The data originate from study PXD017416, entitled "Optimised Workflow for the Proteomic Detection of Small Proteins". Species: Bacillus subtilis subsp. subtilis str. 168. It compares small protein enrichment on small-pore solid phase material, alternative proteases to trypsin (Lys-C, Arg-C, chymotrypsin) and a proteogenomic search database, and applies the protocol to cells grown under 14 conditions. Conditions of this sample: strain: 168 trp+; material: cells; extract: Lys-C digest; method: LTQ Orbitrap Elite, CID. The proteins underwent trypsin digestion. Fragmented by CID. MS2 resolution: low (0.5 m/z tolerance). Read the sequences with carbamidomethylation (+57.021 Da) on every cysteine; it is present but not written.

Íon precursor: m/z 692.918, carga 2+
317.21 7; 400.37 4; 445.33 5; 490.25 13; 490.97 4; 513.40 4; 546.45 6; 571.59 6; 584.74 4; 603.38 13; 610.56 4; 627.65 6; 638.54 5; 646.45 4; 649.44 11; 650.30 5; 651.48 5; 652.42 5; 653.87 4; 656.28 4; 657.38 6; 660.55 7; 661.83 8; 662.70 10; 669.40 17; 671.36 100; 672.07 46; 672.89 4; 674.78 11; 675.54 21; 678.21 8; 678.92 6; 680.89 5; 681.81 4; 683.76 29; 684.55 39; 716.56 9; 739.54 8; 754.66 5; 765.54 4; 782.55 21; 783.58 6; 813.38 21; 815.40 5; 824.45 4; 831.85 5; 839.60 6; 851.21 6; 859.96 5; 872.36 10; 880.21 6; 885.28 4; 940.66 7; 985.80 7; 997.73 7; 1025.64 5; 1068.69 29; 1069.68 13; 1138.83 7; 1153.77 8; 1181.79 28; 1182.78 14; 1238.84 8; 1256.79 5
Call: (+43.01)-SLRIGVIGTGAIGK
Probability correct: 75%
Matched peaks:
b11	1068.69
precursor-H2O++	683.76
b12	1181.79
b7	782.55
b6	669.40
b12 isotope	1182.78
b11 isotope	1069.68
y7	603.38
y10	872.36
y8	716.56
b13	1238.84
a12	1153.77
y3	317.21
b9	940.66
b10	997.73
y11	985.80
b8	839.60
y6	546.45
b7 isotope	783.58
y12++	571.59
y5	445.33
b6-NH3	652.42
b7-NH3	765.54
b3	400.37
b4	513.40